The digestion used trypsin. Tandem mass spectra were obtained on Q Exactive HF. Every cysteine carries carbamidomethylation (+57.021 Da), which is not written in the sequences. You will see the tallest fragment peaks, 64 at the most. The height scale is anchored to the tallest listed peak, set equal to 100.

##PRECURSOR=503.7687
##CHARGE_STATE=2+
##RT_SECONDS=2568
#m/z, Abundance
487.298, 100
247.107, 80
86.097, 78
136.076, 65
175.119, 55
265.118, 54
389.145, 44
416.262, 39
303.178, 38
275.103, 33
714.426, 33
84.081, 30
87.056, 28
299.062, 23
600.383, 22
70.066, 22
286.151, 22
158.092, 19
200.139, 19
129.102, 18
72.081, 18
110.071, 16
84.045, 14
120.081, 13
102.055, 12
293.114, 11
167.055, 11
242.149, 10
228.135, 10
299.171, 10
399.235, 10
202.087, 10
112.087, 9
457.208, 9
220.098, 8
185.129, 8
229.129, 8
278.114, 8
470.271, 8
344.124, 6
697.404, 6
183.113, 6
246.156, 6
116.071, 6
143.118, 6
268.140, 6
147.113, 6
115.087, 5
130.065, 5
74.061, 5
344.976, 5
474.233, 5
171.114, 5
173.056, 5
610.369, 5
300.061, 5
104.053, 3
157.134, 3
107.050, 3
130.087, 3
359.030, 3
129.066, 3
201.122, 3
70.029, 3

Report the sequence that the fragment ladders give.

The neutral mass of the precursor (m/z 503.7687, 2+) is 1005.523 Da.

y ions in order from the C-terminus, measured from water plus a proton (19.018):
y1 175.119: +156.101 = R
y2 246.156: +71.037 = A
y3 303.178: +57.022 = G
y4 416.262: +113.084 = L/I
y5 487.298: +71.036 = A
y6 600.383: +113.085 = L/I
y7 714.426: +114.043 = N
MH+ - last y ion: 292.10 = a gap consistent with E + Y

Putting the steps together: (292.10 Da)NLALGAR. This is not a full sequence. L = Leu or Ile.

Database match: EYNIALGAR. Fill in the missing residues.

292.10 Da is EY, whose residues add up to 292.106.
Total: 1005.524 Da calculated, 1005.523 Da from the precursor.

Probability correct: 0.99
Marked peaks:
487.30	y5
86.10	Imm-L/I
136.08	Imm-Y
175.12	y1
265.12	a2
389.15	b3-H2O
416.26	y4
303.18	y3
275.10	b2-H2O
714.43	y7
87.06	Imm-N
600.38	y6
286.15	y3-NH3
158.09	y1-NH3
200.14	int(NI-CO)
84.05	Imm-E-H2O
102.06	a1
293.11	b2
242.15	int(ALG)
228.14	int(NI)
299.17	int(NIA)
399.24	y4-NH3
112.09	Imm-R-NH3
185.13	int(IA)
229.13	y2-NH3
278.11	int(YN)
470.27	y5-NH3
697.40	y7-NH3
246.16	y2
143.12	int(LG-CO)
171.11	int(LG)
157.13	int(IA-CO)
129.07	int(GA)